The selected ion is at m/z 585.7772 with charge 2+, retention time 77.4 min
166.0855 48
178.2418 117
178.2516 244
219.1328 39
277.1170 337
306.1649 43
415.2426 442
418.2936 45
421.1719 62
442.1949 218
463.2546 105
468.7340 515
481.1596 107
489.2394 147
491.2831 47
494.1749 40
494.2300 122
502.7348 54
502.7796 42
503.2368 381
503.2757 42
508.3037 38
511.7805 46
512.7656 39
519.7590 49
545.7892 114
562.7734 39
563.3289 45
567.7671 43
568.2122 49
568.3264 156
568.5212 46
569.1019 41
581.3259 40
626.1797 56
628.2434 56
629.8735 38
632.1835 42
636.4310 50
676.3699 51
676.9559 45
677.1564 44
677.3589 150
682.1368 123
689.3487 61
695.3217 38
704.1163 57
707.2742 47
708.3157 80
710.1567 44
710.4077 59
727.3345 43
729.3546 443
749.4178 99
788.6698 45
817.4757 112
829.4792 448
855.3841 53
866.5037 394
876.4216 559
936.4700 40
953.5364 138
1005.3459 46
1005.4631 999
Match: SYLHEVFEF
Probability: 0.90
Modifications: none | Formula: C57H75N11O16 | Calculated mass: 1169.5393 Da | Precursor error: +0.4 ppm | Share of listed intensity explained: 37% | Bonds covered: 3 of 8 | Species: Homo sapiens | Order not fixed by the main ion series: S1-V6
Explained peaks:
y1 166.0855
y2-H2O 277.1170
y3 442.1949
b8-H2O^2+ 494.2300
b8^2+ 503.2368
b6 729.3546
b7 876.4216
b8 1005.4631
Looks chimeric with: SPAVERLISSL (2+, m/z 586.34): y2 219.1328, y3 306.1649, y7 817.4757, b8 866.5037, b9 953.5364

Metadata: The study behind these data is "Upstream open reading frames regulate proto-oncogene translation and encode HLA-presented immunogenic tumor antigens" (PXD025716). This sample is of Homo sapiens origin. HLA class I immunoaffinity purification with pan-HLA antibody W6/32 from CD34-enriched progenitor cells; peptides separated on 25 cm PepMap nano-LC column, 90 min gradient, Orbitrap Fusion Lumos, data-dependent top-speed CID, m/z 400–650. Sample conditions: material: CD34-enriched hematopoietic progenitor cells from mobilized blood; clinical group: benign (no hematological malignancy); extract: HLA class I peptides (W6/32 immunoaffinity); method: nano-LC-MS/MS, Orbitrap Fusion Lumos, CID, positive. These peptides were analyzed without prior protease digestion. Fragmentation used: CID.